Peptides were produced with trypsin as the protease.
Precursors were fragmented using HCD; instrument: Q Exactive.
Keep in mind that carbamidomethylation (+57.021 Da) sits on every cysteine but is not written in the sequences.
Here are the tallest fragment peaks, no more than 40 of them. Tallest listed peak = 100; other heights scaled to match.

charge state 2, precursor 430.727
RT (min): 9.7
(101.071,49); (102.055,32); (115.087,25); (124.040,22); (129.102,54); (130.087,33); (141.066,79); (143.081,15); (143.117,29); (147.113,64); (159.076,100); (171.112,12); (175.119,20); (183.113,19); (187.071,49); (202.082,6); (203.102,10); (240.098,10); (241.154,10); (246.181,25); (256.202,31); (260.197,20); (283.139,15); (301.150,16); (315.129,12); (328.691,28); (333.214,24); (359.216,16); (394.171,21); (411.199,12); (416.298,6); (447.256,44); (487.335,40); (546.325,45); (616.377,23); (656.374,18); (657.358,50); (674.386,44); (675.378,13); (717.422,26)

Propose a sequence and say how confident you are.
GEQVNSVK, high

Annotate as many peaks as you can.
101.071 immonium Q, 102.055 immonium E, 129.102 y1-H2O, 130.087 y1-NH3, 147.113 y1, 159.076 a2, 187.071 b2, 202.082 int. NS, 246.181 y2, 283.139 int. VNS-H2O, 301.150 int. VNS, 315.129 b3, 328.691 y6-H2O^2, 333.214 y3, 447.256 y4, 546.325 y5, 656.374 y6-H2O, 657.358 y6-NH3, 674.386 y6
Looks chimeric with: AATEALKR/2 at m/z 430.25, with 143.081 b2, 175.119 y1, 416.298 y3, 487.335 y4, 616.377 y5, 717.422 y6